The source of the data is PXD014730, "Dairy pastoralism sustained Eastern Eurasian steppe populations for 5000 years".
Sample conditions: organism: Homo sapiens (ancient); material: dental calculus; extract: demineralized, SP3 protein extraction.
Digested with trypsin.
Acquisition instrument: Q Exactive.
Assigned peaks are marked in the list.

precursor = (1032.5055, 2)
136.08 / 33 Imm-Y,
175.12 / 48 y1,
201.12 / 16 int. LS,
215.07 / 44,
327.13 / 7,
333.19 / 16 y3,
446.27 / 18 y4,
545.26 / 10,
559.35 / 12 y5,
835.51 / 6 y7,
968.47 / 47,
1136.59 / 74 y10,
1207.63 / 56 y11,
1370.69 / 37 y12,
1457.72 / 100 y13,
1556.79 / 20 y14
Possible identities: {"YGGTEVSYAGEDYLILSAR": "firm"}
PTMs: none
Elemental formula: C92H138N22O32
Mass error: +5.7 ppm
Neutral mass: 2062.996 Da
Residues the ladder does not order: Y1-E5, G10-D12, Y13-L14, S17-A18